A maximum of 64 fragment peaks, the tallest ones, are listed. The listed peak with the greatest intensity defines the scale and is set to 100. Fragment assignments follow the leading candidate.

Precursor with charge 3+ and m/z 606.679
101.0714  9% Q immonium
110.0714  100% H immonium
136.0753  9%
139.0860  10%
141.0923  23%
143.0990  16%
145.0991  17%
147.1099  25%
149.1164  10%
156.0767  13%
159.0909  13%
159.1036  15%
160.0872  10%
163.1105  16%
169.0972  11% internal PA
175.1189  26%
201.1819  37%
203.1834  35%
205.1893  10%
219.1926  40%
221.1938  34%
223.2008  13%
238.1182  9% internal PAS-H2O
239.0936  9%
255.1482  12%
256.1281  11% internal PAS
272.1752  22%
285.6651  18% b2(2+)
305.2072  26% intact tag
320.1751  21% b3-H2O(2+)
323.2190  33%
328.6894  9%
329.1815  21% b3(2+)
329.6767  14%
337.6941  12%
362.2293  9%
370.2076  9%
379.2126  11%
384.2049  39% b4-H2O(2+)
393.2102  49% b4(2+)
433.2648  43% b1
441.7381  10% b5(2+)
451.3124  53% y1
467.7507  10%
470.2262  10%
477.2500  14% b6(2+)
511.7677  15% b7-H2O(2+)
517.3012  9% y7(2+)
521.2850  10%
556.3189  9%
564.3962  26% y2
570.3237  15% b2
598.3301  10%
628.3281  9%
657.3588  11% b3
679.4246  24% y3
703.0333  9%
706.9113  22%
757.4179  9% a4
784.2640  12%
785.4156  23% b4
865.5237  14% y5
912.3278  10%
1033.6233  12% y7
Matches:
- (+304.21)-QHSQPASVDLK(+304.21)	secure
Formula: C65[13C]14H132N22[15N]2O24 | Share of listed intensity explained: 49% | Bonds covered: 9 of 10 | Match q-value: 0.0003 | Organism: Penaeus vannamei | Neutral mass: 1817.015 Da | Order taken from the database: S7-V8

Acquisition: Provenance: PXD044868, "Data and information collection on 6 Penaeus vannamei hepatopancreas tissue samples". Taxon: Penaeus vannamei. The sample: material: hepatopancreas; treatment: white spot syndrome virus infection; time: 12 h post infection. Cleaved with trypsin. MS used: Q Exactive HF.